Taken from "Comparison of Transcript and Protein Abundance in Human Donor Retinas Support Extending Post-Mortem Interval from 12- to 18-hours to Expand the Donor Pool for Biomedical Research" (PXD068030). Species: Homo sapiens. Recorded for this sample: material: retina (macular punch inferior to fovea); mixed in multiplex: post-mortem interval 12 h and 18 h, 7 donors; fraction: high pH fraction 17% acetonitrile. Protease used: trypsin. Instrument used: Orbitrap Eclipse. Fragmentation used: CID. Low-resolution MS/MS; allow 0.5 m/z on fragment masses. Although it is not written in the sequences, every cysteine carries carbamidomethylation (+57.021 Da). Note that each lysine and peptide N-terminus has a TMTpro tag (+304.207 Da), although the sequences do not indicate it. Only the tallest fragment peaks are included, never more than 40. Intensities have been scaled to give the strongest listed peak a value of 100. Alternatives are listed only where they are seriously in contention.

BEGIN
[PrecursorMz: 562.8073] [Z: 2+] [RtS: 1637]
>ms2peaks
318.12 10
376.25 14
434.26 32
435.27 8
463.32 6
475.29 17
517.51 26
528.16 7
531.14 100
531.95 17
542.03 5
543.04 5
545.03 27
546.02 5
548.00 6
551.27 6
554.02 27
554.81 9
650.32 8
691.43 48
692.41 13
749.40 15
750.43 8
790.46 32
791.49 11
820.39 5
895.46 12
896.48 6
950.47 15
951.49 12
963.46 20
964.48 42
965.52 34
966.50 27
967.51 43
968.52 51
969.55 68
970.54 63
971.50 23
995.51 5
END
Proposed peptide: AVSEVCR
Conf.: 95%
Modifications: only the fixed ones | Explained intensity: 29% | Bonds covered: 5 of 6 | Protein: RNA-binding protein RO60 (RO60, P10155) | Location: 114-120 | Measured neutral mass: 1123.600 Da
Identified fragments:
  434.26 y3 +VCR
  650.32 y5 +SE
  749.40 y6 +V
  376.25 b1 +A
  475.29 b2 +V
  691.43 b4 +SE
  790.46 b5 +V
  950.47 b6 +C
  318.12 y2-17
  554.02 p-18^2
  435.27 y3 iso1
  692.41 b4 iso1
  750.43 y6 iso1
  791.49 b5 iso1